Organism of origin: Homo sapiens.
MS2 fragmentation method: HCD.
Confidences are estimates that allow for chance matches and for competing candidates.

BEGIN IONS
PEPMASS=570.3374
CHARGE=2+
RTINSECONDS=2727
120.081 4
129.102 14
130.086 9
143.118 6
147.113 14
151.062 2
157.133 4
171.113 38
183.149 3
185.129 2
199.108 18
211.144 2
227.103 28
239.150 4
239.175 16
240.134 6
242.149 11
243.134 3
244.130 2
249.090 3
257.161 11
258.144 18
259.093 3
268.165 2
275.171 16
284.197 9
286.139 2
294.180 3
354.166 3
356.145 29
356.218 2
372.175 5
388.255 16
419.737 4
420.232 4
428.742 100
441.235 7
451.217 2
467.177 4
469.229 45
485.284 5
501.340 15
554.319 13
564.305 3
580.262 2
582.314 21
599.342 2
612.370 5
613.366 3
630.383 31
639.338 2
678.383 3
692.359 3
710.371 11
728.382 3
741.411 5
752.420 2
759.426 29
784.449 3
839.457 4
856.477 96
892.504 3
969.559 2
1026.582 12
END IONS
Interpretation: IGLPEELIQK
Reliability: 0.99
Modified residues: none
Calculated monoisotopic mass: 1138.6598 Da
Precursor mass error: +0.4 ppm
Matched intensity: 87%
Cleavages seen: 9 of 9
Protein's organism: Homo sapiens
Residues the ladder does not order: none
Fragment ions:
ion	m/z
y1-H2O+	129.10
y1-NH3+	130.09
a2+	143.12
y1+	147.11
b2+	171.11
int(LP-CO)	183.15
int(PE-CO)	199.11
int(LP)	211.14
int(PE)	227.10
int(IQ)	242.15
int(EL)	243.13
y2-H2O+	257.16
y2-NH3+	258.14
int(EE)	259.09
int(GLP)	268.17
y2+	275.17
b3+	284.20
int(EEL-H2O)	354.17
int(PEE)	356.15
int(ELI)	356.22
int(EEL)	372.18
y3+	388.26
y7-H2O++	419.74
y7-NH3++	420.23
y7++	428.74
int(LPEE)	469.23
y8++	485.28
y4+	501.34
int(PEELI)	582.31
y5-H2O+	612.37
y5+	630.38
b6+	639.34
int(PEELIQ)	710.37
y6-H2O+	741.41
b7+	752.42
y6+	759.43
y7-NH3+	839.46
y7+	856.48
y8+	969.56
y9+	1026.58